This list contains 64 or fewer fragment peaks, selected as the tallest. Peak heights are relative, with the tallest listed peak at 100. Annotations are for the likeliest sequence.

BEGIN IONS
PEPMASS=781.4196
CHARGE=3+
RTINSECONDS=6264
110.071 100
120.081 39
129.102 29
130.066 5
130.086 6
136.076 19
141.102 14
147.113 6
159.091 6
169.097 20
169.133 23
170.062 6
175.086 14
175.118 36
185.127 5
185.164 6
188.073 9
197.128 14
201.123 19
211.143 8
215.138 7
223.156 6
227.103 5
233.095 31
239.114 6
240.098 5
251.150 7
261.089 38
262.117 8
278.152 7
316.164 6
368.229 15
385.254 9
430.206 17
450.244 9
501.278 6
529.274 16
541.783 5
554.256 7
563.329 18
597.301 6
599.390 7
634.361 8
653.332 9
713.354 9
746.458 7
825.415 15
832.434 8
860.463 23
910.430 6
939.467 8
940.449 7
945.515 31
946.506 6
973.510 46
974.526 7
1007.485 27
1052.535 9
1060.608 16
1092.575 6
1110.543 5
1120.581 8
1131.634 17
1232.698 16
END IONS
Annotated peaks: 175.118 (y1 +R), 385.254 (y3 +PL), 599.390 (y5 +LT), 746.458 (y6 +F), 1060.608 (y9 +SIN), 1131.634 (y10 +A), 1232.698 (y11 +T), 713.354 (b7), 973.510 (b9 +FI), 368.229 (y3-NH3), 1092.575 (b10-H2O), 597.301 (b11-H2O²⁺), 945.515 (a9), 110.071 (Imm-H), 120.081 (Imm-F)
Interpretation: LGAAERDFIHTASINFLTPLR
Confidence: 90%
Modifications: none
Elemental formula: C106H168N30O30
Backbone bonds with an ion: 9 of 20
Taxon: Felis catus
Precursor neutral mass: 2341.237 Da

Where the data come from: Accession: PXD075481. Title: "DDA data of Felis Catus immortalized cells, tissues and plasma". Species sampled: Felis catus. Sample conditions: material: brain tissue; health: healthy. Protease: trypsin. Fragment spectra were generated by HCD and measured on Q Exactive HF.